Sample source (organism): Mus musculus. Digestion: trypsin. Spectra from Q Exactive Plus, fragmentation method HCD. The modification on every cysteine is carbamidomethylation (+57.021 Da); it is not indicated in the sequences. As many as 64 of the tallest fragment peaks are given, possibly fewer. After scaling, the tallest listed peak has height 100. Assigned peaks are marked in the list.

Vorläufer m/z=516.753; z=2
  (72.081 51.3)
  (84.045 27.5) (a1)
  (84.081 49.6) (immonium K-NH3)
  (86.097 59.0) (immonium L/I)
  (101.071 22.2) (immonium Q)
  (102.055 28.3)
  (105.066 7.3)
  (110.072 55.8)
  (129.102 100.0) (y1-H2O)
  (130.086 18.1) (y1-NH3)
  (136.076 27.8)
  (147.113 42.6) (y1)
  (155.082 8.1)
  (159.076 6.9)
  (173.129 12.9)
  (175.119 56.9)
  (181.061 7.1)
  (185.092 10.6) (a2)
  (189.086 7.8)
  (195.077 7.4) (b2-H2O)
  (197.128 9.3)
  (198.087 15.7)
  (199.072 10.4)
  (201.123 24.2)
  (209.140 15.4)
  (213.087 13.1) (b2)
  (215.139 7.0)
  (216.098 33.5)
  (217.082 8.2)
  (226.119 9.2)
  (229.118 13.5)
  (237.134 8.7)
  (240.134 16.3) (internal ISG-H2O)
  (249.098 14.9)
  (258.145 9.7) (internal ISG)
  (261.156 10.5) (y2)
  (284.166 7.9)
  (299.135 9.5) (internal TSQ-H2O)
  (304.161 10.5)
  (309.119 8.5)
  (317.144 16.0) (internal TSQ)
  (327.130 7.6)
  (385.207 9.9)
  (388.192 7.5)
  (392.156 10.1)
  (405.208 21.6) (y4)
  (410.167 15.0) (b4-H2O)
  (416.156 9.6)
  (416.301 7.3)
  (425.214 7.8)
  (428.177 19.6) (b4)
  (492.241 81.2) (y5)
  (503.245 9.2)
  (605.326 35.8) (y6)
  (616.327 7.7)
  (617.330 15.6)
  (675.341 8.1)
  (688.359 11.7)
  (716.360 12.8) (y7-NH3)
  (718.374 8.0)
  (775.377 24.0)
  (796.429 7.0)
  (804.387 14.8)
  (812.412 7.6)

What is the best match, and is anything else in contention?
[Gln->pyro-Glu]-QTSQISGSNK, 99%

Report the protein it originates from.
Adenomatous polyposis coli protein (Apc, Q61315), residues 2288 to 2297.